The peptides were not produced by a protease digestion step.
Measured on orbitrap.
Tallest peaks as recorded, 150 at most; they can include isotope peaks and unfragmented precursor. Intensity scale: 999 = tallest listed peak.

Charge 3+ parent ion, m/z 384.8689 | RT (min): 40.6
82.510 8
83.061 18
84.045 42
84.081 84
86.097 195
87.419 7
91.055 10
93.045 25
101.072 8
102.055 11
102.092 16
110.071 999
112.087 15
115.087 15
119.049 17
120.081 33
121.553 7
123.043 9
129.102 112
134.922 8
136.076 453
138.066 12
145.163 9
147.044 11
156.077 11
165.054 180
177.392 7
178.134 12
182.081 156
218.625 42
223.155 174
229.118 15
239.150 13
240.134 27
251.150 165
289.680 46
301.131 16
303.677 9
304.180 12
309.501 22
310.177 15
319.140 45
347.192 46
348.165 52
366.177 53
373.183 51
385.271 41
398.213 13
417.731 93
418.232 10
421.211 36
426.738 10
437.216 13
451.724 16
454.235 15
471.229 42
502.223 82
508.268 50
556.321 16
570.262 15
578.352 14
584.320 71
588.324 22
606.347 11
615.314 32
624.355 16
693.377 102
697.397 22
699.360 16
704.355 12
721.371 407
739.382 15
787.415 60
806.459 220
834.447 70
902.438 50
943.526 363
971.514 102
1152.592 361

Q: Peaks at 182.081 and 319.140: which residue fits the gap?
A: Here the gap is 137.059, a match for histidine (H) with its residue mass of 137.059.

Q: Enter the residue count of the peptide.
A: Length: 9 residues.

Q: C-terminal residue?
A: Y (tyrosine).

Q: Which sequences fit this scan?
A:
  HLDAQRLHY (very high)

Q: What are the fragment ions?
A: immonium Q-NH3 at 84.045, immonium L/I at 86.097, immonium Q at 101.072, immonium H at 110.071, immonium R-NH3 at 112.087, immonium Y at 136.076, y1 at 182.081, a2 at 223.155, internal LD at 229.118, b2 at 251.150, y2-H2O at 301.131, y2 at 319.140, b3-H2O at 348.165, b3 at 366.177, b7++ at 417.731, b7++ M+1 at 418.232, b4 at 437.216, y7++ at 451.724, internal DAQR at 471.229, y8++ at 508.268, y4 at 588.324, a6 at 693.377, y5-NH3 at 699.360, b6-NH3 at 704.355, b6 at 721.371, y6 at 787.415, a7 at 806.459, b7 at 834.447, y7 at 902.438, a8 at 943.526, b8 at 971.514, precursor at 1152.592

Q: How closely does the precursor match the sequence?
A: The m/z should be 384.8685 in theory, so the error is +1.1 ppm.